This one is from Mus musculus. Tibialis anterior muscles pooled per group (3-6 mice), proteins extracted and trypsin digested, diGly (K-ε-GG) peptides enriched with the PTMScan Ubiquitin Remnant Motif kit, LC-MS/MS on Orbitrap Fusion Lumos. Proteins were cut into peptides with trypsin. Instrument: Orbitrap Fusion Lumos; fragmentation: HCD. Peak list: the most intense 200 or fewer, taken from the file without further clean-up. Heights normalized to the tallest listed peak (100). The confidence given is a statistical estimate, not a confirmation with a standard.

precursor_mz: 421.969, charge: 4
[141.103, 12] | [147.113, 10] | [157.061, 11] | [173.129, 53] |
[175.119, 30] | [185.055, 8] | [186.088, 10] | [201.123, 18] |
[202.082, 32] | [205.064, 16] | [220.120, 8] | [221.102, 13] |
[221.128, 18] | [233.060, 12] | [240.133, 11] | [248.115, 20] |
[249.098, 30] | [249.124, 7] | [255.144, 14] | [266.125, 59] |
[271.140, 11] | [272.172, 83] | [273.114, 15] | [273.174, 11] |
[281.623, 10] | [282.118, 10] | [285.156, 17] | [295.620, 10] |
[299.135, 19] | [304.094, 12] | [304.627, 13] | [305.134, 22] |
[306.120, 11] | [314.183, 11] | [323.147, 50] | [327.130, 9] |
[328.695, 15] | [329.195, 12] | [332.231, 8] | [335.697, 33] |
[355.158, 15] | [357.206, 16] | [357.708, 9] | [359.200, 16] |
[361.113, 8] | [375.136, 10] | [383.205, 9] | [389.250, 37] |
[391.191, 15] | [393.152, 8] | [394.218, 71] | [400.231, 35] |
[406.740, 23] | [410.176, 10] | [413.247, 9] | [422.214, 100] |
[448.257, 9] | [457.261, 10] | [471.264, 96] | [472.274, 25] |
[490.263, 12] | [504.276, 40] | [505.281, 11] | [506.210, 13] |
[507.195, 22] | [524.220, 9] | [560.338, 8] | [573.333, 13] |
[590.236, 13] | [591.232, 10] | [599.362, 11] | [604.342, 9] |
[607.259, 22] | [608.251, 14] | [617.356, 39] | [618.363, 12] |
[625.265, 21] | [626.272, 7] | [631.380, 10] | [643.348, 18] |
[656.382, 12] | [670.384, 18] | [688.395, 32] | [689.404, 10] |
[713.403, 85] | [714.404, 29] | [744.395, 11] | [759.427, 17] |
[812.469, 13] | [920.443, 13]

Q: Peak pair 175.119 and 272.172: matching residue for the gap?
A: gap=97.053; residue=proline (P); residue mass=97.053

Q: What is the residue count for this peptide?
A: The peptide is 14 residues long.

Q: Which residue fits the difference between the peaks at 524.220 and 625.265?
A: A difference of 101.045 is observed; it matches threonine (T), residue mass 101.048.

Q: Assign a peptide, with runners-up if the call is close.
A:
1. QHGSNTFTVK[GG]AQPR	0.99

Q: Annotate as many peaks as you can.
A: 173.129 (internal TV-CO), 175.119 (y1), 201.123 (internal TV), 202.082 (internal SN), 221.128 (internal TF-CO), 248.115 (b2-H2O), 249.098 (b2-NH3), 249.124 (internal TF), 255.144 (y2-NH3), 266.125 (b2), 272.172 (y2), 273.174 (y2 isotope), 282.118 (internal HGS), 304.627 (b6-NH3 2+), 305.134 (b3-H2O), 306.120 (b3-NH3), 314.183 (internal K[GG]A), 323.147 (b3), 357.206 (y5 2+), 357.708 (y5 2+ isotope), 383.205 (y3-NH3), 393.152 (b4-NH3), 400.231 (y3), 406.740 (y6 2+), 410.176 (b4), 413.247 (internal VK[GG]A), 448.257 (y7-H2O 2+), 457.261 (y7 2+), 471.264 (y4), 506.210 (b5-H2O), 507.195 (b5-NH3), 524.220 (b5), 607.259 (b6-H2O), 608.251 (b6-NH3), 625.265 (b6), 626.272 (b6 isotope), 713.403 (y5), 714.404 (y5 isotope), 812.469 (y6)

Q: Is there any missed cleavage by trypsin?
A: No site was missed.

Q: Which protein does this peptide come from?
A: Bridging integrator 1 (Bin1, A0AAQ4VMS1), residues 242 to 255.

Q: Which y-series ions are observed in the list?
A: y1, y2, y3, y4, y5, y6 and y7.